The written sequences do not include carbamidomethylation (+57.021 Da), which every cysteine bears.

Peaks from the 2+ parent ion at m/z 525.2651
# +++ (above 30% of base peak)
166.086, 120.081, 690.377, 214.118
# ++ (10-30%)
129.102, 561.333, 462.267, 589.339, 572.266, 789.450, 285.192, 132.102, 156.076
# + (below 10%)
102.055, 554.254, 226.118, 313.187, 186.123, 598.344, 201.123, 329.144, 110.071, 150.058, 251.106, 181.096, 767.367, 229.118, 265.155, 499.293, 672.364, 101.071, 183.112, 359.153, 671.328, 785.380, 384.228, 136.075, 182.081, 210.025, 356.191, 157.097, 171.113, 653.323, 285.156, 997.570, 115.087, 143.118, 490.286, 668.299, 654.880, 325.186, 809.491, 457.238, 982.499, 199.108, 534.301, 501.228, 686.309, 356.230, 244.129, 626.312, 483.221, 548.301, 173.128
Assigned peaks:
m/z 120.081: F immonium
m/z 129.102: int. GV-28
m/z 143.118: int. AV-28
m/z 157.097: int. GV
m/z 166.086: y1
m/z 171.113: int. AV
m/z 186.123: a3
m/z 214.118: b3
m/z 226.118: int. TAA-18
m/z 244.129: int. TAA
m/z 265.155: y2
m/z 285.156: int. AVGG
m/z 313.187: int. VGGV
m/z 329.144: b4
m/z 359.153: int. DTAA
m/z 483.221: b6-18
m/z 501.228: b6
m/z 554.254: b7-18
m/z 572.266: b7
m/z 653.323: b8-18
m/z 671.328: b8
m/z 767.367: b10-18
m/z 785.380: b10
Leading candidate: GGVDTAAVGGVF (prob. 99%)
Modifications: none | Elemental formula: C46H72N12O16 | Calculated monoisotopic mass: 1048.5189 Da | Precursor error: -3.1 ppm | Source protein: Creatine kinase B-type (CKB, P12277) | Residues: 323-334 | Measured neutral mass: 1048.516 Da | Residues the ladder does not order: G1-V3, T5-A6

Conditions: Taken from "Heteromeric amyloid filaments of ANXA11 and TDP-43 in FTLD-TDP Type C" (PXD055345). Sampled organism(s): Homo sapiens. Conditions of this sample: material: prefrontal cortex, sarkosyl-insoluble filament extract; clinical group: FTLD-TDP type C; extract: sarkosyl-insoluble, chymotrypsin digest; fraction: 2. The proteins were cleaved with chymotrypsin. The instrument in this experiment was Q Exactive Plus; ions were fragmented by HCD.